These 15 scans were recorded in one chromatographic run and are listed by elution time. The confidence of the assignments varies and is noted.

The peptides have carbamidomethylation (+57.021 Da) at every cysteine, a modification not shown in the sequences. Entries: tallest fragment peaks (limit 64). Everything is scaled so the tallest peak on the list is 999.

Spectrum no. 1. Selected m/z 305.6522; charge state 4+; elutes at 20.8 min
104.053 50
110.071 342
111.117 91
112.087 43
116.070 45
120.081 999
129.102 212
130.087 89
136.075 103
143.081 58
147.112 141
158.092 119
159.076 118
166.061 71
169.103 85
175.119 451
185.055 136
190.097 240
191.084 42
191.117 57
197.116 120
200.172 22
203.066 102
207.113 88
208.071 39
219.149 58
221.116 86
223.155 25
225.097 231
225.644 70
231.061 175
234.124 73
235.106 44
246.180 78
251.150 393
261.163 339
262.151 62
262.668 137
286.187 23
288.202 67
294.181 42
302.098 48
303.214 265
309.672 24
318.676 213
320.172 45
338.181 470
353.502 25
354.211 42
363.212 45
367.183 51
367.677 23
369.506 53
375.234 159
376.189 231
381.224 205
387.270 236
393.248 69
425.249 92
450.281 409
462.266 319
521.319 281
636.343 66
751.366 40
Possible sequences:
1) LHSMDDAFKR, probability 99%
Observed mass: 1218.580 Da
Ions assigned: imm(M) = 104.053, imm(H) = 110.071, imm(R-NH3) = 112.087, imm(F) = 120.081, y1-NH3 = 158.092, y1 = 175.119, int(DD-CO) = 203.066, a2 = 223.155, int(HS) = 225.097, y3^2+ = 225.644, int(DD) = 231.061, b2 = 251.150, y4^2+ = 261.163, y2-NH3 = 286.187, int(DDA) = 302.098, y2 = 303.214, y5-H2O^2+ = 309.672, y5^2+ = 318.676, b3-H2O = 320.172, b3 = 338.181, y6-H2O^2+ = 367.183, y6-NH3^2+ = 367.677, y9^3+ = 369.506, y6^2+ = 376.189, y3 = 450.281, y4 = 521.319, y5 = 636.343, y6 = 751.366

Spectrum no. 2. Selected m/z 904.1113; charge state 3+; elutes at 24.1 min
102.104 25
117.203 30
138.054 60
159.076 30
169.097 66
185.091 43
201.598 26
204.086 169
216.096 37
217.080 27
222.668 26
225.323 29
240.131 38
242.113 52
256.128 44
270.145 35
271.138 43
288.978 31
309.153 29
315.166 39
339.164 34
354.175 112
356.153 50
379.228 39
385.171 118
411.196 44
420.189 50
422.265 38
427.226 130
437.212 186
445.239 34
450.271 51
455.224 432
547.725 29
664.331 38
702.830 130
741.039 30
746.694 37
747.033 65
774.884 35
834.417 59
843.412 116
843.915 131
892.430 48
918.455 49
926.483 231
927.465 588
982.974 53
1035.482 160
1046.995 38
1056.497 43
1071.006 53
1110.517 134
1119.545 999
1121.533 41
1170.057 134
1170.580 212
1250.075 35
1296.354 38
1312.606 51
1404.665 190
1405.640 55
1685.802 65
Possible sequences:
1) GGVGTTPASEPAPLAPHEDHQQRETK, probability 90%
Observed mass: 2709.312 Da
Ions assigned: int(GT) = 159.076, int(PA) = 169.097, int(SE) = 217.080, int(PAS) = 256.128, int(TPA) = 270.145, b4 = 271.138, int(GVGT) = 315.166, b5-H2O = 354.175, int(PASE) = 385.171, int(PAPLA) = 450.271, b6-H2O = 455.224, y11^2+ = 702.830, y14-H2O^2+ = 834.417, y14^2+ = 843.412, y14^2+ 13C = 843.915, y16-H2O^2+ = 918.455, y7 = 926.483, y16^2+ = 927.465, y17-H2O^2+ = 982.974, y18^2+ = 1035.482, y19^2+ = 1071.006, y20-H2O^2+ = 1110.517, y20^2+ = 1119.545, y21^2+ = 1170.057, y11 = 1404.665, y14 = 1685.802

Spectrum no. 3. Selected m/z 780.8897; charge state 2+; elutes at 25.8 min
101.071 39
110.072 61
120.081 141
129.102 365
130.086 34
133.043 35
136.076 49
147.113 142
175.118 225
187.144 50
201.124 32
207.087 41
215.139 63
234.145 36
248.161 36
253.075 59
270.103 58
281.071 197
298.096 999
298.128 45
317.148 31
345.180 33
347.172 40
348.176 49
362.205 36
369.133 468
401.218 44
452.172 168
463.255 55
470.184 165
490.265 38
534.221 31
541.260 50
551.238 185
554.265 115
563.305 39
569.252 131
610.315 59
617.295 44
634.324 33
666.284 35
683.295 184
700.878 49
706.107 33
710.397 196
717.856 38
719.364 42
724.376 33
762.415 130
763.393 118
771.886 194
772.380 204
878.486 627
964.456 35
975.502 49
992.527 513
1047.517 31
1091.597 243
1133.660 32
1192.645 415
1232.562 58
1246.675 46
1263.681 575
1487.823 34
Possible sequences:
1) CHATVNPAPFYKR, probability 99%
Observed mass: 1559.765 Da
Ions assigned: imm(H) = 110.072, imm(F) = 120.081, a1 = 133.043, imm(Y) = 136.076, y1 = 175.118, int(TV) = 201.124, a2 = 270.103, b2 = 298.096, b3 = 369.133, b4-H2O = 452.172, b4 = 470.184, b5-H2O = 551.238, b5 = 569.252, b6 = 683.295, y12^2+ = 700.878, y5 = 710.397, parent-H2O^2+ = 771.886, parent-NH3^2+ = 772.380, y7 = 878.486, y8-NH3 = 975.502, y8 = 992.527, y9 = 1091.597, y10 = 1192.645, y11 = 1263.681

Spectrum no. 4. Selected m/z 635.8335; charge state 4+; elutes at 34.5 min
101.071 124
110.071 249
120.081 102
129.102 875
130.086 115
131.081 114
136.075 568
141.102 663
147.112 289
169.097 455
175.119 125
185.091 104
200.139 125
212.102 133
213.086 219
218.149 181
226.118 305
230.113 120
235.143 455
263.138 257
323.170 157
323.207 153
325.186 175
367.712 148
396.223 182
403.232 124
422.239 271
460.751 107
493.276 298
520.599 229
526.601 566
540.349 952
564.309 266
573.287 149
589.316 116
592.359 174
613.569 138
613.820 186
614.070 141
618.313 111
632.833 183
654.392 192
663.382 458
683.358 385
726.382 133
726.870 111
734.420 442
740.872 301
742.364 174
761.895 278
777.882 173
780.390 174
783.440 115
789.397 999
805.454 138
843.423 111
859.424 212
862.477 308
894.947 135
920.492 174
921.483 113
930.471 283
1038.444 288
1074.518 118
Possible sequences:
1) APPQVAVAAGTPN[Deamidated]TSGSIHENPPKAK, probability 98%
Observed mass: 2539.305 Da
Ions assigned: imm(Q) = 101.071, imm(H) = 110.071, y1-H2O = 129.102, y1-NH3 = 130.086, a2 = 141.102, y1 = 147.112, b2 = 169.097, int(PN[Deamidated]-CO) = 185.091, y2-H2O = 200.139, int(NP) = 212.102, int(PN[Deamidated]) = 213.086, y2 = 218.149, int(PQ) = 226.118, int(AGT) = 230.113, int(PPQ) = 323.170, int(PPK) = 323.207, int(PQV) = 325.186, int(PQVA) = 396.223, int(PPQV) = 422.239, y8^2+ = 460.751, b5 = 493.276, y15^3+ = 526.601, y5 = 540.349, b6 = 564.309, y11^2+ = 589.316, y12^2+ = 632.833, y6 = 654.392, b7 = 663.382, y13^2+ = 683.358, b8 = 734.420, y14^2+ = 740.872, y15-H2O^2+ = 780.390, y7 = 783.440, y15^2+ = 789.397, b9 = 805.454, y17-H2O^2+ = 859.424, b10 = 862.477, y18-H2O^2+ = 894.947, y8 = 920.492, y19-H2O^2+ = 930.471

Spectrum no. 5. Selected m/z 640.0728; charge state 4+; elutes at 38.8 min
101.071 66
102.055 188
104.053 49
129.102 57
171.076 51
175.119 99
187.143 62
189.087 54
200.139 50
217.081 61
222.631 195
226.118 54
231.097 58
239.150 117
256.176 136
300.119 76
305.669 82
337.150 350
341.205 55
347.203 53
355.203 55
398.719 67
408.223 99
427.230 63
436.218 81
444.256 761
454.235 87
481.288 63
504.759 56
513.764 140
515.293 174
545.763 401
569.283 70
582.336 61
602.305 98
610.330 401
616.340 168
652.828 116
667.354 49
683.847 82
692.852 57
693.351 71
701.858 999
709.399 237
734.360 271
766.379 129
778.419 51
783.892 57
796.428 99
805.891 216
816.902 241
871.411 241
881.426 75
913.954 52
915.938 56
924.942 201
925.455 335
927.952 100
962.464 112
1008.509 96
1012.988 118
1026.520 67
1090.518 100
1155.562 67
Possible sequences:
1) VRPQEVSETEPSRDMLSTAPTAR, probability 99%
Observed mass: 2556.262 Da
Ions assigned: imm(Q) = 101.071, imm(E) = 102.055, imm(M) = 104.053, int(ST-H2O) = 171.076, y1 = 175.119, int(ST) = 189.087, int(SE) = 217.081, y4^2+ = 222.631, int(PQ) = 226.118, int(ET) = 231.097, b2-NH3 = 239.150, b2 = 256.176, b5^2+ = 305.669, y3 = 347.203, b6^2+ = 355.203, b7^2+ = 398.719, y4-NH3 = 427.230, y4 = 444.256, b8-H2O^2+ = 454.235, b4 = 481.288, b9-H2O^2+ = 504.759, b9^2+ = 513.764, y5 = 515.293, b10-H2O^2+ = 569.283, a5 = 582.336, b5 = 610.330, y6 = 616.340, y13-H2O^2+ = 692.852, y13-NH3^2+ = 693.351, y13^2+ = 701.858, b6 = 709.399, y14^2+ = 766.379, b7-H2O = 778.419, b7 = 796.428, b14^2+ = 805.891, y15^2+ = 816.902, b15^2+ = 871.411, y16^2+ = 881.426, y17-H2O^2+ = 915.938, y17^2+ = 924.942, b16^2+ = 927.952, b17-H2O^2+ = 962.464, b9-H2O = 1008.509, b18-H2O^2+ = 1012.988, b9 = 1026.520, b10 = 1155.562

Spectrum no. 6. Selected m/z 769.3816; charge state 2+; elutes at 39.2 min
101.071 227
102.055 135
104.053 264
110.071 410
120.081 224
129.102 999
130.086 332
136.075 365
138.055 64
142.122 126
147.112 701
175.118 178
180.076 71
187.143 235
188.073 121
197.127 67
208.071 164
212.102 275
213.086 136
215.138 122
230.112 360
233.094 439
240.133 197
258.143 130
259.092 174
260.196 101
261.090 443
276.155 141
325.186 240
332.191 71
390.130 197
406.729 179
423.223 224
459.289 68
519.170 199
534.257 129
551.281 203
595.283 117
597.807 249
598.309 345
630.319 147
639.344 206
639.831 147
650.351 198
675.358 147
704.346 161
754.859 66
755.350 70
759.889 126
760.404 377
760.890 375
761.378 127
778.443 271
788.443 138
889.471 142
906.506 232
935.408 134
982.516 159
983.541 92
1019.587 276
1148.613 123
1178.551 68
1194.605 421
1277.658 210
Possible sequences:
1) MEEELQKVQFEK, probability 99%
Observed mass: 1536.749 Da
Ions assigned: imm(Q) = 101.071, imm(E) = 102.055, imm(M) = 104.053, imm(F) = 120.081, y1-H2O = 129.102, y1-NH3 = 130.086, y1 = 147.112, a2 = 233.094, y2-H2O = 258.143, b2 = 261.090, y2 = 276.155, b3 = 390.130, y3 = 423.223, b4 = 519.170, y4-NH3 = 534.257, y4 = 551.281, y10^2+ = 639.344, y5 = 650.351, y6 = 778.443, y7-NH3 = 889.471, y7 = 906.506, y8 = 1019.587, y10 = 1277.658

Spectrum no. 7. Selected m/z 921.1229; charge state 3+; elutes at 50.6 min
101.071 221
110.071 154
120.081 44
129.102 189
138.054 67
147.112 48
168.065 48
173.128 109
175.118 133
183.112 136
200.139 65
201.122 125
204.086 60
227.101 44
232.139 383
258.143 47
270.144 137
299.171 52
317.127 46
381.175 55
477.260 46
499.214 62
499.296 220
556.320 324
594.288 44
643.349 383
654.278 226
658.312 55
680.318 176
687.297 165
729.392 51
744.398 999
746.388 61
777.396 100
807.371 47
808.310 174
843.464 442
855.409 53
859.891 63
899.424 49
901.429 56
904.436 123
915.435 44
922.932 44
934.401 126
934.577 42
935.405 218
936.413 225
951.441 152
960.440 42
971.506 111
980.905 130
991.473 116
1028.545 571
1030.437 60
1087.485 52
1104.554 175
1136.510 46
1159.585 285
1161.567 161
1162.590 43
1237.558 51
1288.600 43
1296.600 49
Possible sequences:
1) VTSPEPSHGVLGPSEQMGQVTSGPAVGR, probability 90%
Observed mass: 2760.347 Da
Ions assigned: imm(Q) = 101.071, imm(H) = 110.071, a2 = 173.128, y1 = 175.118, b2-H2O = 183.112, b2 = 201.122, int(PE) = 227.101, y2 = 232.139, b3-H2O = 270.144, int(QMG) = 317.127, y10-H2O^2+ = 477.260, y5 = 499.296, y6 = 556.320, y7 = 643.349, b7-H2O = 680.318, y8 = 744.398, y9 = 843.464, parent-NH3^3+ = 915.435, b19-NH3^2+ = 951.441, b10 = 991.473, y11 = 1028.545, b11 = 1104.554, y12 = 1159.585

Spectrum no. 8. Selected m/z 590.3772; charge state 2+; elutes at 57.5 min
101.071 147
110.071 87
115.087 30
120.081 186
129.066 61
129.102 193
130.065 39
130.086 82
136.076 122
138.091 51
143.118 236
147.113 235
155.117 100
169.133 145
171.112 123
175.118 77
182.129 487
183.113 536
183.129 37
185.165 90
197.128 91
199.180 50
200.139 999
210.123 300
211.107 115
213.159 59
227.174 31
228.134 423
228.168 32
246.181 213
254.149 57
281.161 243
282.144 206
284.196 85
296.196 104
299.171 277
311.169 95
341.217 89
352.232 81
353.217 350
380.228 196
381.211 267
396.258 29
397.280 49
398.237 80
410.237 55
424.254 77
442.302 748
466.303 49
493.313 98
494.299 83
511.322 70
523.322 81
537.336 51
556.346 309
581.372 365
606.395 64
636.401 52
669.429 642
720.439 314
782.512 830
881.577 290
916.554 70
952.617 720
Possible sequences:
1) QVAVILNPVVK, probability 99%
Observed mass: 1178.740 Da
Ions assigned: a1 = 101.071, y1-H2O = 129.102, y1-NH3 = 130.086, int(VA-CO) = 143.118, y1 = 147.113, int(PV-CO) = 169.133, int(VA) = 171.112, int(VI-CO) = 185.165, int(PV) = 197.128, int(IL-CO) = 199.180, a2 = 200.139, b2-H2O = 210.123, b2-NH3 = 211.107, int(VI) = 213.159, int(IL) = 227.174, b2 = 228.134, y2-H2O = 228.168, y2 = 246.181, b3-H2O = 281.161, b3-NH3 = 282.144, int(AVI) = 284.196, int(PVV) = 296.196, b3 = 299.171, int(NPV) = 311.169, int(ILN) = 341.217, b4-H2O = 380.228, b4-NH3 = 381.211, int(AVIL) = 397.280, b4 = 398.237, int(NPVV) = 410.237, int(LNPV) = 424.254, y4 = 442.302, b5-H2O = 493.313, b5-NH3 = 494.299, b5 = 511.322, y5 = 556.346, parent-H2O^2+ = 581.372, b6-H2O = 606.395, y6 = 669.429, b7-H2O = 720.439, y7 = 782.512, y8 = 881.577, b9-H2O = 916.554, y9 = 952.617

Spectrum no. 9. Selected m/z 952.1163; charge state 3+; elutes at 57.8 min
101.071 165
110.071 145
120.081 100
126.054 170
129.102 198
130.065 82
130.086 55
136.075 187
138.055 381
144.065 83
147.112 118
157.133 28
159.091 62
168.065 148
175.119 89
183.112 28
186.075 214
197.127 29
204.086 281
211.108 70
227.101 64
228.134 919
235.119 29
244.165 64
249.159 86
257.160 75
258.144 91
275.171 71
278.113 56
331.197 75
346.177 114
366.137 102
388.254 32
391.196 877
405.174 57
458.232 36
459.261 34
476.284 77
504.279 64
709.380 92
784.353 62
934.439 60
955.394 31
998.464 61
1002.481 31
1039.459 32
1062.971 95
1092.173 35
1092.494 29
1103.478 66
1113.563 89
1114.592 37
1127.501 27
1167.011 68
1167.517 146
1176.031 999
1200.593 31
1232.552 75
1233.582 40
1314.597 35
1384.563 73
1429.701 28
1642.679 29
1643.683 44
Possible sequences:
1) INYIPEEENENLEASREDSSFLQK, probability 90%
Observed mass: 2853.327 Da
Ions assigned: imm(Q) = 101.071, imm(F) = 120.081, y1-H2O = 129.102, y1-NH3 = 130.086, imm(Y) = 136.075, y1 = 147.112, b2-NH3 = 211.108, int(PE) = 227.101, b2 = 228.134, y2-H2O = 257.160, y2-NH3 = 258.144, y2 = 275.171, int(NY) = 278.113, y3 = 388.254, b3 = 391.196, a4 = 476.284, b4 = 504.279, y6 = 709.380, y17^2+ = 998.464, y19^2+ = 1127.501, y20-NH3^2+ = 1167.517, y20^2+ = 1176.031

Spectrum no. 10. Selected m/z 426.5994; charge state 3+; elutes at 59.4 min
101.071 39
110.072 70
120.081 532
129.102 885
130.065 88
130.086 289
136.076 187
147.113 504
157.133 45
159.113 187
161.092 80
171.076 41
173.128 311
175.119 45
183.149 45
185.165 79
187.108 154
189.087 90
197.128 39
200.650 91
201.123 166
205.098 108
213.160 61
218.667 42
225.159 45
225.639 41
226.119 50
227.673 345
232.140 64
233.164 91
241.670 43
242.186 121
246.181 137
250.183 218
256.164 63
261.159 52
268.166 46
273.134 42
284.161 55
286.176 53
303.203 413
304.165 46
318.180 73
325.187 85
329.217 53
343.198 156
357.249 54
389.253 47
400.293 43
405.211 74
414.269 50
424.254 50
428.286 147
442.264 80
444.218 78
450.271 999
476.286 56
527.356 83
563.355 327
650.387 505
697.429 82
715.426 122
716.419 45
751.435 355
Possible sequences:
1) LKSVVTSIFGVK, probability 99%
Observed mass: 1276.776 Da
Ions assigned: imm(F) = 120.081, y1-H2O = 129.102, y1-NH3 = 130.086, y1 = 147.113, int(SV-CO) = 159.113, int(TS-CO) = 161.092, int(TS-H2O) = 171.076, int(VT-CO) = 173.128, int(SV) = 187.108, int(TS) = 189.087, int(VT) = 201.123, int(FG) = 205.098, b2-NH3 = 225.159, y4^2+ = 225.639, int(IF-CO) = 233.164, b2 = 242.186, y2 = 246.181, int(IF) = 261.159, y3-NH3 = 286.176, y3 = 303.203, int(FGV) = 304.165, int(IFG) = 318.180, b3 = 329.217, a4 = 400.293, int(SIFG) = 405.211, int(KSVV) = 414.269, b4 = 428.286, y4 = 450.271, b5 = 527.356, y5 = 563.355, y6 = 650.387, b7-H2O = 697.429, y7 = 751.435

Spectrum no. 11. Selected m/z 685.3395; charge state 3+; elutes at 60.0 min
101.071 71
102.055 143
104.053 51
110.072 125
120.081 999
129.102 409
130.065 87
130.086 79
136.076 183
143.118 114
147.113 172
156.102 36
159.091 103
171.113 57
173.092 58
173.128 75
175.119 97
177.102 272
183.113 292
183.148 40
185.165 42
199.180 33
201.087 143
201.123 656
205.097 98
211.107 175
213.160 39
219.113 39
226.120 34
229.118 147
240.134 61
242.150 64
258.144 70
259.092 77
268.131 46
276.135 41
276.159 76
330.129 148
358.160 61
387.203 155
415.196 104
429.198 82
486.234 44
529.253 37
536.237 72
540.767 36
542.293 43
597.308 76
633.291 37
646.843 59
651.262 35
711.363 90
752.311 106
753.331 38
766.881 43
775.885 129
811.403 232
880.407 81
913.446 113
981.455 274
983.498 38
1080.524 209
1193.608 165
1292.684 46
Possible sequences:
1) EVGFAEEVLVTKTDMEEK, probability 99%
Observed mass: 2052.997 Da
Ions assigned: a1 = 102.055, imm(M) = 104.053, imm(F) = 120.081, y1-H2O = 129.102, y1-NH3 = 130.086, y1 = 147.113, int(AE-CO) = 173.092, int(GF-CO) = 177.102, int(VL-CO) = 185.165, int(AE) = 201.087, a2 = 201.123, int(GF) = 205.097, b2-H2O = 211.107, int(VL) = 213.160, int(FA) = 219.113, b2 = 229.118, a3 = 258.144, int(EE) = 259.092, b3-H2O = 268.131, int(GFA) = 276.135, y2 = 276.159, int(AEE) = 330.129, int(EEV) = 358.160, b4-H2O = 415.196, int(AEEV) = 429.198, b5-H2O = 486.234, y4 = 536.237, y9^2+ = 540.767, y10^2+ = 597.308, b6 = 633.291, y11^2+ = 646.843, y5 = 651.262, y12^2+ = 711.363, y6 = 752.311, y13-H2O^2+ = 766.881, y13^2+ = 775.885, y14^2+ = 811.403, y7 = 880.407, y16^2+ = 913.446, y8 = 981.455, y9 = 1080.524, y10 = 1193.608, y11 = 1292.684

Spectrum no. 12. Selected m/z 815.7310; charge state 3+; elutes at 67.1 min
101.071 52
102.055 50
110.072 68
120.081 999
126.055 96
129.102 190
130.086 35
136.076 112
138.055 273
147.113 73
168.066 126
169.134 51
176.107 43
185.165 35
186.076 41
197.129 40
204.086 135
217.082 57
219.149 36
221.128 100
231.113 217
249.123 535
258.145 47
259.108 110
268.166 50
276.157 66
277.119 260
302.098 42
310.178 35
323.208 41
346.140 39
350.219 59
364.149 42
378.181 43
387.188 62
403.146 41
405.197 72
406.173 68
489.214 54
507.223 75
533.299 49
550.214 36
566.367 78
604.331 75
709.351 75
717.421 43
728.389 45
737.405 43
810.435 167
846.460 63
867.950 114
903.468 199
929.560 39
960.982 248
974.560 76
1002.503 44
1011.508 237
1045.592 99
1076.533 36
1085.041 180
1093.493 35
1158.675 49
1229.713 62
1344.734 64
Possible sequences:
1) EFFTDADFQDALAKEIAKEEK, probability 99%
Observed mass: 2444.171 Da
Ions assigned: imm(Q) = 101.071, a1 = 102.055, imm(F) = 120.081, y1-H2O = 129.102, y1-NH3 = 130.086, y1 = 147.113, int(TD) = 217.082, a2 = 249.123, y2-H2O = 258.145, b2-H2O = 259.108, y2 = 276.157, b2 = 277.119, int(DAD) = 302.098, int(FTD-H2O) = 346.140, int(FTD) = 364.149, y3-H2O = 387.188, int(TDAD) = 403.146, y3 = 405.197, b3-H2O = 406.173, b4-H2O = 507.223, y4 = 533.299, y5 = 604.331, y6 = 717.421, y13-NH3^2+ = 728.389, y14^2+ = 810.435, y7 = 846.460, y15^2+ = 867.950, y16^2+ = 903.468, y17^2+ = 960.982, y8 = 974.560, y18-H2O^2+ = 1002.503, y18^2+ = 1011.508, y9 = 1045.592, y19^2+ = 1085.041, y10 = 1158.675, y11 = 1229.713, y12 = 1344.734

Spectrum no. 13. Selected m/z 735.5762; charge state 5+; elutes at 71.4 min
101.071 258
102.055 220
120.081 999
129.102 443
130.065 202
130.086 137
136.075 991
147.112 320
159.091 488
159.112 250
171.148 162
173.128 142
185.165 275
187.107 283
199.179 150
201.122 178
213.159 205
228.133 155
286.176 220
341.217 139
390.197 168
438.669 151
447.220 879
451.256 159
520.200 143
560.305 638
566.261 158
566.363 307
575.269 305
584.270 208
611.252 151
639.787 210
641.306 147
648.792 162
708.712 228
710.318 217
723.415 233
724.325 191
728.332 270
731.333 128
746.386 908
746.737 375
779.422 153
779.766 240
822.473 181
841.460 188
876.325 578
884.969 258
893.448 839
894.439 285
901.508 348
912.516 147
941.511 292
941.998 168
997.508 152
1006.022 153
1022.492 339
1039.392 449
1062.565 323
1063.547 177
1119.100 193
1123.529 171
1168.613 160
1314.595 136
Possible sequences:
1) RM[Oxidation]PCAEDYLSVVLNQLCVLHEKTPVSDRVTK, probability 90%
Observed mass: 3672.845 Da
Ions assigned: imm(Q) = 101.071, imm(E) = 102.055, y1-H2O = 129.102, y1-NH3 = 130.086, imm(Y) = 136.075, y1 = 147.112, int(SVV) = 286.176, b7^2+ = 438.669, y8^2+ = 451.256, b8^2+ = 520.200, b10-H2O^2+ = 611.252, y18^3+ = 708.712, b12-H2O^2+ = 710.318, y20^3+ = 779.422, y22^3+ = 841.460, b7 = 876.325, y15^2+ = 884.969, y8 = 901.508, y16^2+ = 941.511, b8 = 1039.392, y18^2+ = 1062.565, y19^2+ = 1119.100

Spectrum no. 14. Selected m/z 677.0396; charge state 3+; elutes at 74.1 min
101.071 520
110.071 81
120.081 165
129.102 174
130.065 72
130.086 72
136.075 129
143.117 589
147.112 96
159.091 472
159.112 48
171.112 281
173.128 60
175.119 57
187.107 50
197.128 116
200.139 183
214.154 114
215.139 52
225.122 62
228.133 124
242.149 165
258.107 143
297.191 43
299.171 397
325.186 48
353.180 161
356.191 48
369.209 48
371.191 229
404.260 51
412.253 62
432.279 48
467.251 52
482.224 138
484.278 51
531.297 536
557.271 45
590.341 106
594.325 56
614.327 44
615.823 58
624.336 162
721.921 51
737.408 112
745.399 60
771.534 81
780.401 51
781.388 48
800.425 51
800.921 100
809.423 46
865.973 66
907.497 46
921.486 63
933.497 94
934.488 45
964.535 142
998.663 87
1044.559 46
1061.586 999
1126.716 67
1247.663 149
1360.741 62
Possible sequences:
1) AVQLQELWPGGLFWTRK, probability 99%
Observed mass: 2028.097 Da
Ions assigned: imm(Q) = 101.071, imm(F) = 120.081, y1-H2O = 129.102, y1-NH3 = 130.086, a2 = 143.117, y1 = 147.112, imm(W) = 159.091, b2 = 171.112, int(VQ-CO) = 200.139, int(QL-CO) = 214.154, int(VQ) = 228.133, int(QL) = 242.149, int(QE) = 258.107, b3 = 299.171, int(PGGL) = 325.186, int(LQE-H2O) = 353.180, y5^2+ = 369.209, int(LQE) = 371.191, y3 = 404.260, b4 = 412.253, int(LQEL) = 484.278, y9^2+ = 531.297, int(QELW) = 557.271, y4 = 590.341, y10-NH3^2+ = 615.823, y10^2+ = 624.336, y5 = 737.408, y12^2+ = 745.399, y13-H2O^2+ = 800.425, y13-NH3^2+ = 800.921, y13^2+ = 809.423, y14^2+ = 865.973, y15-NH3^2+ = 921.486, y8 = 964.535, y9-NH3 = 1044.559, y9 = 1061.586, y10 = 1247.663, y11 = 1360.741

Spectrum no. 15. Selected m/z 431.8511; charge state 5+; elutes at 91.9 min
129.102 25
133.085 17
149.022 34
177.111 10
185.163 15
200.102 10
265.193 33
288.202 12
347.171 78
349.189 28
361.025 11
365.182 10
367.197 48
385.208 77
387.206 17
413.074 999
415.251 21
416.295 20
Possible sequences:
1) AQLVDMKRLEVDIDIKIR, probability 60%
2) other, probability 40%
Observed mass: 2154.219 Da
Ions assigned: b2 = 200.102, y4^2+ = 265.193, y2 = 288.202, y3 = 416.295

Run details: Sampled organism(s): Homo sapiens. Experimental condition: material: ejaculated spermatozoa. Enzymatic digestion was performed using trypsin. The technique used to fragment the peptides was HCD.